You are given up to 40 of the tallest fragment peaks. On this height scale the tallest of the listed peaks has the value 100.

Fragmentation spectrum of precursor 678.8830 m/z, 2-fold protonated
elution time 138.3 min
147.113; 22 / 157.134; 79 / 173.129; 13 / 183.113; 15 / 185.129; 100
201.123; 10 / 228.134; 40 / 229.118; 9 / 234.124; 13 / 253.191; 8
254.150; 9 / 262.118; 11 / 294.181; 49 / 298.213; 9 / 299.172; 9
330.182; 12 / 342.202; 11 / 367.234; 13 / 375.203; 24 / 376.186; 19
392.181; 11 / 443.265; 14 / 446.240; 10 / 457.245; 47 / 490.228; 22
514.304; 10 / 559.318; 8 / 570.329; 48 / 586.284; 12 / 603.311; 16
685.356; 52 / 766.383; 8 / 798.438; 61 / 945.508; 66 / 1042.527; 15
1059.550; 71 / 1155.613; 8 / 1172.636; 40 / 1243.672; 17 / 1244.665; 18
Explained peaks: 147.11: y1 +K | 294.18: y2 +F | 457.25: y3 +Y | 570.33: y4 +L | 685.36: y5 +D | 798.44: y6 +L | 945.51: y7 +F | 1059.55: y8 +N | 1172.64: y9 +L | 1243.67: y10 +A | 185.13: b2 +LA | 298.21: b3 +L | 1042.53: y8-NH3 | 1155.61: y9-NH3 | 157.13: a2 | 201.12: internal LD-CO | 228.13: internal LN | 229.12: internal LD | 234.12: internal NF-CO | 262.12: internal NF | 299.17: internal ALN | 342.20: internal LDL | 375.20: internal LNF | 376.19: internal FLD | 392.18: internal DLY | 446.24: internal ALNF | 490.23: internal NFLD | 1244.67: y10 iso1
Top hit: LALNFLDLYFK (99%)
PTMs: none
Theoretical neutral mass: 1355.7489 Da
Precursor mass error: +1.9 ppm
Intensity explained: 87%
Neutral mass: 1355.751 Da
Order taken from the database: none

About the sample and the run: Sample details: organism: Bdellovibrio bacteriovorus; material: cells; extract: whole cell extract; method: Q Exactive, HCD, 120 min gradient. Digest: trypsin. MS/MS fragmentation: HCD.